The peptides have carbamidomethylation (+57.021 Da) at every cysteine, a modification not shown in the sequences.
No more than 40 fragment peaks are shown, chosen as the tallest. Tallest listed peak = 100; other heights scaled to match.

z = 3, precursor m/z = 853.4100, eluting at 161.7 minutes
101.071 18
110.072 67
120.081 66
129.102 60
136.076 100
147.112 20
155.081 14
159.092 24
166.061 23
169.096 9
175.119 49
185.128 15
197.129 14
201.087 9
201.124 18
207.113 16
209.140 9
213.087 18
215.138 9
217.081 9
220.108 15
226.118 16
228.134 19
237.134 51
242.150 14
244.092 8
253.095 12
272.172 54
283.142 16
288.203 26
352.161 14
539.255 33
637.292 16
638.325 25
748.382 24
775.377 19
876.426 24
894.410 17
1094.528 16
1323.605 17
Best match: VHDEGVWALQVNDAFTHVYSGGR isolated at M+1
ID confidence: 70%
Competing matches: VHDEGVWALQ(+0.98)VNDAFTHVYSGGR (prob. 20%)
Measured neutral mass: 2557.208 Da (M+1 peak)
Fragment assignments for the first candidate: imm Y = 136.076, imm H = 110.072, imm F = 120.081, b2 = 237.134, y1 = 175.119, y5 = 539.255, y6 = 638.325, y8 = 876.426, imm W = 159.092, QV internal = 228.134, y7 = 775.377, imm Q = 101.071, y12 = 1323.605, b8 = 894.410, y10 = 1094.528, b6 = 637.292, AL internal = 185.128, b3 = 352.161, LQ internal = 242.150, a2 = 209.140

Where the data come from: Organism: Homo sapiens. Recorded for this sample: material: primary fibroblasts; treatment: untreated control; extract: nuclear protein fraction; method: LC-MS/MS Q Exactive, data-dependent, label-free. Protease: trypsin. Which fragmentation method? HCD.